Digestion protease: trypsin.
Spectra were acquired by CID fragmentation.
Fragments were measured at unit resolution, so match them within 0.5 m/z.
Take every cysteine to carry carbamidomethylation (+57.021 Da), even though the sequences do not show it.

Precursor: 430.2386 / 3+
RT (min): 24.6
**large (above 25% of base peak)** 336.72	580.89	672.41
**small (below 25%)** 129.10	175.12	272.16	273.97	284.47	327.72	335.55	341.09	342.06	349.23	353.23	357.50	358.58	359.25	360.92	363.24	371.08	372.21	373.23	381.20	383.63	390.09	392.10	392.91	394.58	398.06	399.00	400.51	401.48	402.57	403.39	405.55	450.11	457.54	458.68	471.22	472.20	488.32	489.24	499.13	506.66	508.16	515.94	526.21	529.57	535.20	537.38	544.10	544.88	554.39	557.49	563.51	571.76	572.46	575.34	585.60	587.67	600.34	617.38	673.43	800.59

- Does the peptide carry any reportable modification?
  None.

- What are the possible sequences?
  * KSCLKPSDVVR	0.99

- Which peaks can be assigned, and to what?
  175.12: y1
373.23: y3
488.32: y4
575.34: y5
672.41: y6
336.72: y6^2+
537.38: y9^2+
580.89: y10^2+
617.38: b5
571.76: y10-H2O^2+
472.20: b4-NH3
673.43: y6 isotope

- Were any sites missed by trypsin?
  1, after K1.

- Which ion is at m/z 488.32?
  At m/z 488.32: y4, corresponding to the last 4 residues (DVVR), charge 1+.

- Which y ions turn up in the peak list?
  y1, y3, y4, y5, y6, y9 and y10.